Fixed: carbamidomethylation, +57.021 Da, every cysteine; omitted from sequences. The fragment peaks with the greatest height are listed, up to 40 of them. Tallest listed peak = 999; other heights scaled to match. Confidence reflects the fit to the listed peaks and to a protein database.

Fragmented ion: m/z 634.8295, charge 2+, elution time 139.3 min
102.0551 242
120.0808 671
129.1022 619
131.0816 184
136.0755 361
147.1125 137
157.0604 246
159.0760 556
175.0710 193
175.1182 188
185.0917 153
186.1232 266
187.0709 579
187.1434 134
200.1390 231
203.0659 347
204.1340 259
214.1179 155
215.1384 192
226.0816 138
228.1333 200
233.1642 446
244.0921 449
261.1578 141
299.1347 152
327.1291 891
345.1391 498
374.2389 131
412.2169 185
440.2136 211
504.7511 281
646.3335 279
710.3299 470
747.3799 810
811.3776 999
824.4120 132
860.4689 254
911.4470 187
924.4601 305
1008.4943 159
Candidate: FLPSTYVEQGK
Assignment confidence: high, 99%
Precursor mass error: -0.3 ppm
Matched intensity: 30%
Backbone bonds with an ion: 5 of 10
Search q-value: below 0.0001
Protein match: O-phosphoseryl-tRNA(Sec) selenium transferase (TRIADDRAFT_50605, B3S364)
Location: 12-22
Neutral mass: 1267.644 Da
Assignments: 147.1125: y1, 204.1340: y2, 824.4120: y7, 911.4470: y8, 1008.4943: y9, 504.7511: y9^2, 261.1578: b2, 129.1022: y1-H2O, 186.1232: y2-H2O, 233.1642: a2, 102.0551: imm E, 120.0808: imm F, 136.0755: imm Y
Probably co-isolated: DAGTITGM[+15.9949]TVMR, charge 2, m/z 634.80; its peaks: 175.1182: y1, 187.0709: b2, 244.0921: b3, 345.1391: b4, 710.3299: y6, 811.3776: y7, 924.4601: y8

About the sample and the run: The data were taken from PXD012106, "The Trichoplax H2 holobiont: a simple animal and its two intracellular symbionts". This sample is of Trichoplax sp. H2 origin. Experimental condition: material: whole animals. The proteins had been digested by trypsin. The fragmentation method was HCD, and the measurements were made on Q Exactive.